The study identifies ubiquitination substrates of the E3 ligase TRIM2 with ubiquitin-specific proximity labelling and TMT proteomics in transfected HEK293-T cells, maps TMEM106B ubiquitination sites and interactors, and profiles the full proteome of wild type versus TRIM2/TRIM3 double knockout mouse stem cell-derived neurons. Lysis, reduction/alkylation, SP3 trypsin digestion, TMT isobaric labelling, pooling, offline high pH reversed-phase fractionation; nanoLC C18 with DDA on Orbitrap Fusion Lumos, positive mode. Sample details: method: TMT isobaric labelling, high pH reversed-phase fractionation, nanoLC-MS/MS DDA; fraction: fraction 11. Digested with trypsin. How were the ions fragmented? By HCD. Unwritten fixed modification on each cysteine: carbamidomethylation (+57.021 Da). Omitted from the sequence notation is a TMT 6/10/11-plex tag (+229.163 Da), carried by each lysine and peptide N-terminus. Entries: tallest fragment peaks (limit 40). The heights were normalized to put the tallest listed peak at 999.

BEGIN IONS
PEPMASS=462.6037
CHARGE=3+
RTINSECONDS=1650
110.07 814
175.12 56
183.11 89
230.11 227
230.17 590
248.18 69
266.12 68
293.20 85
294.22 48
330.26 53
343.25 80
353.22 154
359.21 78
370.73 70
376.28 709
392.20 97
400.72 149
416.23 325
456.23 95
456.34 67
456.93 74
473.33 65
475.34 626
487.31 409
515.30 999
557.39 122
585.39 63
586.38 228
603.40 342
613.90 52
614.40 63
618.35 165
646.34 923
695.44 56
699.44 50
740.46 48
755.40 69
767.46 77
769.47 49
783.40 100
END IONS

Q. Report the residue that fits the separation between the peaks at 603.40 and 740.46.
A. The spacing comes out at 137.06. That corresponds to histidine (H), residue mass 137.06.

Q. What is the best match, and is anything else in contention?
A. EGVMHQVK
Estimated confidence: confident

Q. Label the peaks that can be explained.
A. y1 = 376.28 | y2 = 475.34 | y3 = 603.40 | y4 = 740.46 | y4++ = 370.73 | b1 = 359.21 | b2 = 416.23 | b3 = 515.30 | b4 = 646.34 | b5 = 783.40 | b5++ = 392.20 | b6++ = 456.23 | y3-H2O = 585.39 | y3-NH3 = 586.38 | a3 = 487.31 | a4 = 618.35 | a5 = 755.40 | parent-NH3+++ = 456.93 | int. HQ = 266.12 | imm(H) = 110.07 | whole tag = 230.17

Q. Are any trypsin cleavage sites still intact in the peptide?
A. Zero missed sites.

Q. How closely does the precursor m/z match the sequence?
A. Theoretical m/z 462.6040; mass error -0.7 ppm.

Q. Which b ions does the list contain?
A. b1, b2, b3, b4, b5 and b6.